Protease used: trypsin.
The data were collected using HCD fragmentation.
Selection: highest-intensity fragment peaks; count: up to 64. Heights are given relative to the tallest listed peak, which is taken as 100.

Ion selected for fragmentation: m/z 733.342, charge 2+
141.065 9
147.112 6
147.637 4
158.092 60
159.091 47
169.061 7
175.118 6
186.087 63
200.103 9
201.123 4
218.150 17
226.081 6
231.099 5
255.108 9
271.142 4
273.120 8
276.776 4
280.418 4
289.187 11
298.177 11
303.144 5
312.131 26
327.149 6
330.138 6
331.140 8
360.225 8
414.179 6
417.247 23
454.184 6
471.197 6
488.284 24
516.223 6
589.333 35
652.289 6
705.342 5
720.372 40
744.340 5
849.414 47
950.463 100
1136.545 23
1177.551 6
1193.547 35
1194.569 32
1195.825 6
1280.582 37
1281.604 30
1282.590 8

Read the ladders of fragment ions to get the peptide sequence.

A neutral mass of 1464.669 Da follows from the precursor at m/z 733.342 with charge 2+.

The y series goes from the C-terminus, and its starting value is water plus a proton (19.018):
y1 147.112: +128.094 = K
y2 218.150: +71.038 = A
y3 289.187: +71.037 = A
y4 360.225: +71.038 = A
y5 417.247: +57.022 = G
y6 488.284: +71.037 = A
y7 589.333: +101.049 = T
y8 720.372: +131.039 = M
y9 849.414: +129.042 = E
y10 950.463: +101.049 = T
y11 1136.545: +186.082 = W
y13 1280.582: +144.037 = possibly G + S (order not shown)
Between the last y ion and the whole peptide (MH+): 185.09 = possibly A + N, or G + Q (order not shown)

Reading the b ions from the N-terminus, with a proton (1.007) as the start:
b2 186.087: +185.080 = possibly A + N, or G + Q (order not shown)
b3 273.120: +87.033 = S
b4 330.138: +57.018 = G
b5 516.223: +186.085 = W

Together the steps give (185.080 Da)SGWTEMTAGAAAK, with each open stretch written as its mass.

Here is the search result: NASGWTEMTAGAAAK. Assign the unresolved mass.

The gap of 185.080 is NA, calculated 185.080.
Peptide mass: 1464.667 Da (calculated).

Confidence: high, 99%
Interpreted peaks:
y1+: 147.11
a2+: 158.09
immonium W: 159.09
b2-NH3+: 169.06
b2+: 186.09
internal AGA: 200.10
y2-NH3+: 201.12
y2+: 218.15
internal TE: 231.10
b3-H2O+: 255.11
internal AGAA: 271.14
b3+: 273.12
y3+: 289.19
b4-H2O+: 312.13
b4+: 330.14
internal SGW: 331.14
y4+: 360.23
y5+: 417.25
y6+: 488.28
b5+: 516.22
y7+: 589.33
y8+: 720.37
y9+: 849.41
y10+: 950.46
y11+: 1136.55
y13+: 1280.58